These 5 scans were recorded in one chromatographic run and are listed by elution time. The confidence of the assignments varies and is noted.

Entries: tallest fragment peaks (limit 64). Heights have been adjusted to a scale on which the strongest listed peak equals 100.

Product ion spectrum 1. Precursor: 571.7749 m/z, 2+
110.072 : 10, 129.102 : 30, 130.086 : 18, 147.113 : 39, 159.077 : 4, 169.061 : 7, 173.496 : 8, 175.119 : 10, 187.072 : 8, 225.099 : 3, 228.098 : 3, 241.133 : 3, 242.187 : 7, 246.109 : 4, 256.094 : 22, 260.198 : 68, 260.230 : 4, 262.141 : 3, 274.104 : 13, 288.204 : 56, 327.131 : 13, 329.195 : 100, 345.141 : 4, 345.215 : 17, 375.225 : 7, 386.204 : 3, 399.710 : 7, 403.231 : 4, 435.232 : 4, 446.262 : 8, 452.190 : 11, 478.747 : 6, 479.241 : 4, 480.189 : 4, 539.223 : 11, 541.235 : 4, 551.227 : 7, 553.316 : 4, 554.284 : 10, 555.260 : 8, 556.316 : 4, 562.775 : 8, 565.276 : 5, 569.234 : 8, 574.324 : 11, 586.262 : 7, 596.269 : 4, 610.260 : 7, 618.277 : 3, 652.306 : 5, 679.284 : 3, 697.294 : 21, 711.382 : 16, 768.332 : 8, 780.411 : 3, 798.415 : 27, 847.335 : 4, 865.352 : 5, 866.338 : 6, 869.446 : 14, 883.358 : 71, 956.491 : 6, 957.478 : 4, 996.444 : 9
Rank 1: [Formyl]-SASASHQADIK (prob. 0.85)
Organism: Homo sapiens
Peaks accounted for:
110.072 : 10 (imm. H), 129.102 : 30 (y1-H2O), 130.086 : 18 (y1-NH3), 147.113 : 39 (y1), 159.077 : 4 (a2), 169.061 : 7 (b2-H2O), 173.496 : 8 (n/a), 175.119 : 10 (n/a), 187.072 : 8 (b2), 225.099 : 3 (internal SH), 228.098 : 3 (n/a), 241.133 : 3 (n/a), 242.187 : 7 (y2-H2O), 246.109 : 4 (a3), 256.094 : 22 (b3-H2O), 260.198 : 68 (y2), 260.230 : 4 (n/a), 262.141 : 3 (n/a), 274.104 : 13 (b3), 288.204 : 56 (n/a), 327.131 : 13 (b4-H2O), 329.195 : 100 (n/a), 345.141 : 4 (b4), 345.215 : 17 (n/a), 375.225 : 7 (y3), 386.204 : 3 (n/a), 399.710 : 7 (y7(2+)), 403.231 : 4 (n/a), 435.232 : 4 (y8(2+)), 446.262 : 8 (y4), 452.190 : 11 (internal HQAD), 478.747 : 6 (y9(2+)), 479.241 : 4 (n/a), 480.189 : 4 (n/a), 539.223 : 11 (n/a), 541.235 : 4 (a6), 551.227 : 7 (b6-H2O), 553.316 : 4 (n/a), 554.284 : 10 (n/a), 555.260 : 8 (n/a), 556.316 : 4 (y5-H2O), 562.775 : 8 (precursor-H2O(2+)), 565.276 : 5 (n/a), 569.234 : 8 (b6), 574.324 : 11 (y5), 586.262 : 7 (n/a), 596.269 : 4 (n/a), 610.260 : 7 (n/a), 618.277 : 3 (n/a), 652.306 : 5 (n/a), 679.284 : 3 (b7-H2O), 697.294 : 21 (b7), 711.382 : 16 (y6), 768.332 : 8 (b8), 780.411 : 3 (y7-H2O), 798.415 : 27 (y7), 847.335 : 4 (n/a), 865.352 : 5 (b9-H2O), 866.338 : 6 (b9-NH3), 869.446 : 14 (y8), 883.358 : 71 (b9), 956.491 : 6 (y9), 957.478 : 4 (n/a), 996.444 : 9 (b10)

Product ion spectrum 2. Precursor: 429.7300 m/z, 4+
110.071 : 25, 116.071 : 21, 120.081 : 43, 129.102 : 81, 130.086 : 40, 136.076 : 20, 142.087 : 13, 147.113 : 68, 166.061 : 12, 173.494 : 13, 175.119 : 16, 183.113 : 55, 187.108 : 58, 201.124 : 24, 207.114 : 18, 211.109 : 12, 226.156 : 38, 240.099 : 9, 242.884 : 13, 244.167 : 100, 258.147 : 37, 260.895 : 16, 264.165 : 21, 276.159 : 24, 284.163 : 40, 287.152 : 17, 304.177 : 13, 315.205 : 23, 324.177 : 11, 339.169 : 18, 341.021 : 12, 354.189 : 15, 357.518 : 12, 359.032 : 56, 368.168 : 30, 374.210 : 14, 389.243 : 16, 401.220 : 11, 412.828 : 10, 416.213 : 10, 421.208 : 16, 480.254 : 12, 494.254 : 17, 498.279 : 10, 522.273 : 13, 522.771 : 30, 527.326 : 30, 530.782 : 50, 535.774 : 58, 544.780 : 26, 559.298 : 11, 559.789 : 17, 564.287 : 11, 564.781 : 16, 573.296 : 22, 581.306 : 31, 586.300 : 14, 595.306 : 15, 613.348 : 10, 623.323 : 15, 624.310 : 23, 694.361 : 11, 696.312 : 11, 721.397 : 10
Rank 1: FRHGFREGTTPK[Carboxymethyl]PK (prob. 0.75)
Peaks accounted for:
110.071 : 25 (imm. H), 116.071 : 21 (n/a), 120.081 : 43 (imm. F), 129.102 : 81 (y1-H2O), 130.086 : 40 (y1-NH3), 136.076 : 20 (n/a), 142.087 : 13 (n/a), 147.113 : 68 (y1), 166.061 : 12 (n/a), 173.494 : 13 (n/a), 175.119 : 16 (n/a), 183.113 : 55 (n/a), 187.108 : 58 (n/a), 201.124 : 24 (n/a), 207.114 : 18 (n/a), 211.109 : 12 (n/a), 226.156 : 38 (y2-H2O), 240.099 : 9 (n/a), 242.884 : 13 (n/a), 244.167 : 100 (y2), 258.147 : 37 (n/a), 260.895 : 16 (n/a), 264.165 : 21 (y4(2+)), 276.159 : 24 (n/a), 284.163 : 40 (n/a), 287.152 : 17 (b2-NH3), 304.177 : 13 (b2), 315.205 : 23 (n/a), 324.177 : 11 (n/a), 339.169 : 18 (n/a), 341.021 : 12 (n/a), 354.189 : 15 (n/a), 357.518 : 12 (n/a), 359.032 : 56 (n/a), 368.168 : 30 (n/a), 374.210 : 14 (n/a), 389.243 : 16 (n/a), 401.220 : 11 (b6(2+)), 412.828 : 10 (n/a), 416.213 : 10 (n/a), 421.208 : 16 (n/a), 480.254 : 12 (b4-H2O), 494.254 : 17 (b8(2+)), 498.279 : 10 (n/a), 522.273 : 13 (n/a), 522.771 : 30 (n/a), 527.326 : 30 (y4), 530.782 : 50 (n/a), 535.774 : 58 (b9-H2O(2+)), 544.780 : 26 (b9(2+)), 559.298 : 11 (n/a), 559.789 : 17 (n/a), 564.287 : 11 (n/a), 564.781 : 16 (n/a), 573.296 : 22 (n/a), 581.306 : 31 (n/a), 586.300 : 14 (b10-H2O(2+)), 595.306 : 15 (b10(2+)), 613.348 : 10 (n/a), 623.323 : 15 (n/a), 624.310 : 23 (n/a), 694.361 : 11 (n/a), 696.312 : 11 (n/a), 721.397 : 10 (n/a)

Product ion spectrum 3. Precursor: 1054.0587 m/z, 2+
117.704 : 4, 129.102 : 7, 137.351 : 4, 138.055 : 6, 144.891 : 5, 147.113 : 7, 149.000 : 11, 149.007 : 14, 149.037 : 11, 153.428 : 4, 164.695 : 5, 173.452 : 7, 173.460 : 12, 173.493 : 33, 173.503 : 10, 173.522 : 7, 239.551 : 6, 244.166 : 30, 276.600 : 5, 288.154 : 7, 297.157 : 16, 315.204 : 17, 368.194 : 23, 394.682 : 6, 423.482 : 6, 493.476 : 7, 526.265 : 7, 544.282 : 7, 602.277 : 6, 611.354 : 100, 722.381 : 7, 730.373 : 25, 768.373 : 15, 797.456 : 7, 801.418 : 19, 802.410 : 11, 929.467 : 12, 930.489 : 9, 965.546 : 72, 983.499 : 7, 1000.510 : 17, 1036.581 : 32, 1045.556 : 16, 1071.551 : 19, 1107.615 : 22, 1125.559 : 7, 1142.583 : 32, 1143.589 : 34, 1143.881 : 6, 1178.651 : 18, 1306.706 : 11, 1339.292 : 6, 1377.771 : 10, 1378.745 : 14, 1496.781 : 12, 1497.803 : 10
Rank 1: AKDQTK[Carboxymethyl]AQAAAPASVPAQAPK (prob. 0.75)
Peaks accounted for:
117.704 : 4 (n/a), 129.102 : 7 (y1-H2O), 137.351 : 4 (n/a), 138.055 : 6 (n/a), 144.891 : 5 (n/a), 147.113 : 7 (y1), 149.000 : 11 (n/a), 149.007 : 14 (n/a), 149.037 : 11 (n/a), 153.428 : 4 (n/a), 164.695 : 5 (n/a), 173.452 : 7 (n/a), 173.460 : 12 (n/a), 173.493 : 33 (n/a), 173.503 : 10 (n/a), 173.522 : 7 (n/a), 239.551 : 6 (n/a), 244.166 : 30 (y2), 276.600 : 5 (n/a), 288.154 : 7 (internal TK[Carboxymethyl]), 297.157 : 16 (b3-H2O), 315.204 : 17 (y3), 368.194 : 23 (internal PAQA), 394.682 : 6 (n/a), 423.482 : 6 (n/a), 493.476 : 7 (n/a), 526.265 : 7 (b5-H2O), 544.282 : 7 (b5), 602.277 : 6 (n/a), 611.354 : 100 (y6), 722.381 : 7 (n/a), 730.373 : 25 (b6), 768.373 : 15 (n/a), 797.456 : 7 (y8), 801.418 : 19 (b7), 802.410 : 11 (n/a), 929.467 : 12 (b8), 930.489 : 9 (n/a), 965.546 : 72 (y10), 983.499 : 7 (n/a), 1000.510 : 17 (b9), 1036.581 : 32 (y11), 1045.556 : 16 (precursor-NH3(2+)), 1071.551 : 19 (b10), 1107.615 : 22 (y12), 1125.559 : 7 (b11-NH3), 1142.583 : 32 (b11), 1143.589 : 34 (b11 isotope), 1143.881 : 6 (n/a), 1178.651 : 18 (y13), 1306.706 : 11 (y14), 1339.292 : 6 (n/a), 1377.771 : 10 (y15), 1378.745 : 14 (n/a), 1496.781 : 12 (b15), 1497.803 : 10 (n/a)

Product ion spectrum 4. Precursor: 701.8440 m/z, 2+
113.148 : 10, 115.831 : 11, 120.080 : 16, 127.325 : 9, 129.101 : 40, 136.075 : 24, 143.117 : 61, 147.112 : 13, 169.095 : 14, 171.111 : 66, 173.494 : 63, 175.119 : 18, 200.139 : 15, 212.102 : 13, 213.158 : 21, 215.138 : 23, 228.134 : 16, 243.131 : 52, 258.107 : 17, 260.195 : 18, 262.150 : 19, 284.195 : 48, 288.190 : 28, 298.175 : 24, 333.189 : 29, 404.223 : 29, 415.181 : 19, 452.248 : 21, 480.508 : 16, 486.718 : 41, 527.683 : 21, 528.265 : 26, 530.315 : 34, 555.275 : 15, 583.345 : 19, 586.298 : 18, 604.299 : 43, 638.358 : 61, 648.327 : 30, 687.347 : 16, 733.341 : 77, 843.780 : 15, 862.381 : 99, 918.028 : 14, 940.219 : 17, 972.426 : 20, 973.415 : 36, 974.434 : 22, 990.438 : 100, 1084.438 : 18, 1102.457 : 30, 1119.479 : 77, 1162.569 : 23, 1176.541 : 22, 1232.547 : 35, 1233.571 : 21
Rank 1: AVLEQEET[Formyl]AAASR (prob. 0.85)
Organism: Homo sapiens
Peaks accounted for:
113.148 : 10 (n/a), 115.831 : 11 (n/a), 120.080 : 16 (n/a), 127.325 : 9 (n/a), 129.101 : 40 (n/a), 136.075 : 24 (n/a), 143.117 : 61 (a2), 147.112 : 13 (n/a), 169.095 : 14 (n/a), 171.111 : 66 (b2), 173.494 : 63 (n/a), 175.119 : 18 (y1), 200.139 : 15 (n/a), 212.102 : 13 (n/a), 213.158 : 21 (internal VL), 215.138 : 23 (internal LE-CO), 228.134 : 16 (n/a), 243.131 : 52 (internal LE), 258.107 : 17 (internal EQ), 260.195 : 18 (n/a), 262.150 : 19 (y2), 284.195 : 48 (b3), 288.190 : 28 (n/a), 298.175 : 24 (n/a), 333.189 : 29 (n/a), 404.223 : 29 (y4), 415.181 : 19 (n/a), 452.248 : 21 (n/a), 480.508 : 16 (n/a), 486.718 : 41 (y9-H2O(2+)), 527.683 : 21 (n/a), 528.265 : 26 (n/a), 530.315 : 34 (n/a), 555.275 : 15 (n/a), 583.345 : 19 (n/a), 586.298 : 18 (n/a), 604.299 : 43 (y6), 638.358 : 61 (n/a), 648.327 : 30 (n/a), 687.347 : 16 (n/a), 733.341 : 77 (y7), 843.780 : 15 (n/a), 862.381 : 99 (y8), 918.028 : 14 (n/a), 940.219 : 17 (n/a), 972.426 : 20 (y9-H2O), 973.415 : 36 (y9-NH3), 974.434 : 22 (n/a), 990.438 : 100 (y9), 1084.438 : 18 (n/a), 1102.457 : 30 (y10-NH3), 1119.479 : 77 (y10), 1162.569 : 23 (n/a), 1176.541 : 22 (n/a), 1232.547 : 35 (n/a), 1233.571 : 21 (n/a)

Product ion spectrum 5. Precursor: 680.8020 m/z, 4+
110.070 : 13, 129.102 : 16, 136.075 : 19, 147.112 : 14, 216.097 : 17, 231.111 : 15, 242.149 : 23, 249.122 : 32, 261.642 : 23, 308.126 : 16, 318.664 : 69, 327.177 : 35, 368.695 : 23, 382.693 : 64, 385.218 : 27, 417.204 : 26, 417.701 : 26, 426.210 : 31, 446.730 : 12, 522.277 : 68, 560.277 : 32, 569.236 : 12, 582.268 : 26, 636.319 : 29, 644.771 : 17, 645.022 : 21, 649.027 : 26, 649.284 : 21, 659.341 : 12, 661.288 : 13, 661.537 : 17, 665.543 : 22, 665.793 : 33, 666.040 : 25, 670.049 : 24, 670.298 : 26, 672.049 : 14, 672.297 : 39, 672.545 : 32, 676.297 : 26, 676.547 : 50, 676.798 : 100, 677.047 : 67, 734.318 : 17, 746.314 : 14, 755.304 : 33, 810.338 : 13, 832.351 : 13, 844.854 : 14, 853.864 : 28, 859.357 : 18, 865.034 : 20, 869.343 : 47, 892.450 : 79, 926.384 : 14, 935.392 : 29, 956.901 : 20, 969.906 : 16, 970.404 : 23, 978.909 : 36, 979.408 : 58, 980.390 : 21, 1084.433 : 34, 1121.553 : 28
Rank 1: RVEHNQSYSQAGITETEWTSGSSK + a calcium ion in place of two protons (+37.947 Da) (site open) (prob. 0.40)
Peaks accounted for:
110.070 : 13 (imm. H), 129.102 : 16 (y1-H2O), 136.075 : 19 (imm. Y), 147.112 : 14 (y1), 216.097 : 17 (n/a), 231.111 : 15 (n/a), 242.149 : 23 (internal AGI), 249.122 : 32 (n/a), 261.642 : 23 (b4(2+)), 308.126 : 16 (n/a), 318.664 : 69 (b5(2+)), 327.177 : 35 (n/a), 368.695 : 23 (n/a), 382.693 : 64 (b6(2+)), 385.218 : 27 (b3), 417.204 : 26 (b7-H2O(2+)), 417.701 : 26 (n/a), 426.210 : 31 (b7(2+)), 446.730 : 12 (n/a), 522.277 : 68 (b4), 560.277 : 32 (n/a), 569.236 : 12 (n/a), 582.268 : 26 (n/a), 636.319 : 29 (b5), 644.771 : 17 (n/a), 645.022 : 21 (n/a), 649.027 : 26 (n/a), 649.284 : 21 (n/a), 659.341 : 12 (n/a), 661.288 : 13 (n/a), 661.537 : 17 (n/a), 665.543 : 22 (n/a), 665.793 : 33 (n/a), 666.040 : 25 (n/a), 670.049 : 24 (n/a), 670.298 : 26 (n/a), 672.049 : 14 (n/a), 672.297 : 39 (n/a), 672.545 : 32 (n/a), 676.297 : 26 (precursor-H2O(4+)), 676.547 : 50 (precursor-NH3(4+)), 676.798 : 100 (precursor-NH3(4+) isotope), 677.047 : 67 (precursor-NH3(4+) 2nd isotope), 734.318 : 17 (n/a), 746.314 : 14 (y14(2+)), 755.304 : 33 (n/a), 810.338 : 13 (y15(2+)), 832.351 : 13 (n/a), 844.854 : 14 (y16-H2O(2+)), 853.864 : 28 (y16(2+)), 859.357 : 18 (n/a), 865.034 : 20 (n/a), 869.343 : 47 (n/a), 892.450 : 79 (n/a), 926.384 : 14 (y17-H2O(2+)), 935.392 : 29 (y17(2+)), 956.901 : 20 (n/a), 969.906 : 16 (y18-H2O(2+)), 970.404 : 23 (y18-NH3(2+)), 978.909 : 36 (y18(2+)), 979.408 : 58 (y18(2+) isotope), 980.390 : 21 (n/a), 1084.433 : 34 (n/a), 1121.553 : 28 (n/a)

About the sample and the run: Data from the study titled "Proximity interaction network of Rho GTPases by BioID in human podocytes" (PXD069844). Source organism: Homo sapiens. Experimental condition: material: immortalized podocytes, streptavidin pulldown; treatment: BioID bait Rac1; genotype: nucleotide-free mutant. Digestion was done with trypsin. Analysis was carried out on Orbitrap Fusion.